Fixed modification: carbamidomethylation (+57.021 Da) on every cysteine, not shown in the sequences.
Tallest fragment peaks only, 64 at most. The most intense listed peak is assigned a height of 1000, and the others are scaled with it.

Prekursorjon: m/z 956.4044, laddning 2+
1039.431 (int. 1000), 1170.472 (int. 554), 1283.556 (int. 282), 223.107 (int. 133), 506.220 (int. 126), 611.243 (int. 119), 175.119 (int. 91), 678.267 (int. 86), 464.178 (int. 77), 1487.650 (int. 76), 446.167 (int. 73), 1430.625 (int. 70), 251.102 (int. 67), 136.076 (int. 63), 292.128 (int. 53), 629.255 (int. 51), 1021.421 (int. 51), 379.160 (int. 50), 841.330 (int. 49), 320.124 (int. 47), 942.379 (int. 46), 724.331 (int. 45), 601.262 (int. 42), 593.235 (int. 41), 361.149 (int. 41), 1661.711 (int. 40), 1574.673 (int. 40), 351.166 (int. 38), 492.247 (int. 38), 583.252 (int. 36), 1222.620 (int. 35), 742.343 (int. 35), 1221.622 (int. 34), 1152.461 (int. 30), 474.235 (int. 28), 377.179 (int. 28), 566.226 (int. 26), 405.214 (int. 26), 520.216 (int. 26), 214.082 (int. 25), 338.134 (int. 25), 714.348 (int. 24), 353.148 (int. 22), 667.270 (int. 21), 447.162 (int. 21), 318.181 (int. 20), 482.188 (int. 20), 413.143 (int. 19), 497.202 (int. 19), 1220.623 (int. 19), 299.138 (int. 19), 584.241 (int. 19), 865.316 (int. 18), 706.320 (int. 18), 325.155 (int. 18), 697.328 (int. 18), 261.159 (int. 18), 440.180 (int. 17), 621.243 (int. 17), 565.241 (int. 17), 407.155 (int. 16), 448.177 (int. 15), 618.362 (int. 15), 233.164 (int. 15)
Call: SYSSGFIMPTYGDESDR, firm
Mods: none; Monoisotopic mass: 1910.7993 Da; Precursor error: -2.6 ppm; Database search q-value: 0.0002; Protein: LPS-assembly protein LptD central domain-containing protein (PBR_1820, D8DUR9); Protein's organism: Segatella baroniae; Precursor neutral mass: 1910.794 Da
Peaks accounted for: y1 at 175.119, y3 at 377.179, y4 at 506.220, y5 at 621.243, y6 at 678.267, y7 at 841.330, y8 at 942.379, y9 at 1039.431, y9²⁺ at 520.216, y10 at 1170.472, y11 at 1283.556, y12 at 1430.625, y13 at 1487.650, y14 at 1574.673, y15 at 1661.711, b2 at 251.102, b3 at 338.134, b5 at 482.188, b6 at 629.255, b7 at 742.343, y9-H2O at 1021.421, y10-H2O at 1152.461, b3-H2O at 320.124, b4-H2O at 407.155, b5-H2O at 464.178, b6-H2O at 611.243, b7-H2O at 724.331, a2 at 223.107, a6 at 601.262, a7 at 714.348, int. FI-CO at 233.164, int. FI at 261.159, int. SGF at 292.128, int. GFI at 318.181, int. SSGF at 379.160, int. SGFI at 405.214, immonium Y at 136.076

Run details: This sample is of Segatella baroniae B14 origin. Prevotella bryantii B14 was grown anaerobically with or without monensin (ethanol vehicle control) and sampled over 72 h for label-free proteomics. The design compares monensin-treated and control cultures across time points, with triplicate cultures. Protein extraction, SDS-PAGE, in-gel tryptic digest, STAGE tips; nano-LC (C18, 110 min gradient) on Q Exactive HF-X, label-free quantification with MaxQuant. Recorded for this sample: strain: B14; material: cells; medium: M2-B. The sample was digested using trypsin. The peptide ions were fragmented by HCD.